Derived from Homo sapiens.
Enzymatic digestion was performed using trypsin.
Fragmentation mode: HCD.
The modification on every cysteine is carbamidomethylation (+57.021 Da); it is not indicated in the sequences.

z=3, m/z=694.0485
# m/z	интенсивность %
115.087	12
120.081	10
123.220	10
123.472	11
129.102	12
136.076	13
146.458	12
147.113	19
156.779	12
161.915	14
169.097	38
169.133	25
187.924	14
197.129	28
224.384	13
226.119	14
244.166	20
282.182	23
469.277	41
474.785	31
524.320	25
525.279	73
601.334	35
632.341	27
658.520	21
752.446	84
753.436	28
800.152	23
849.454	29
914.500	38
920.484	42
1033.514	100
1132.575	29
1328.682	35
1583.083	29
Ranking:
1) REKPLQPVVWSQYPQPK [90%]
PTMs: none | Elemental formula: C97H150N26O25 | Precursor mass error: -1.4 ppm | Matched intensity: 47% | Bond coverage: 7 of 16 | From protein: Globoside alpha-1,3-N-acetylgalactosaminyltransferase 1 (GBGT1, Q8N5D6) | Protein positions: 54-70 | Residues whose order the peaks leave open: R1-Q6, P7-V8, W10-Q12, P14-Q15
Fragment assignments:
- 147.11: y1
- 244.17: y2
- 469.28: y4
- 632.34: y5
- 1033.51: y8
- 1132.58: y9
- 752.45: b6
- 474.79: b8(2+)
- 524.32: b9(2+)
- 129.10: y1-18
- 169.13: int. PV-28
- 197.13: int. PV
- 226.12: int. QP
- 136.08: imm(Y)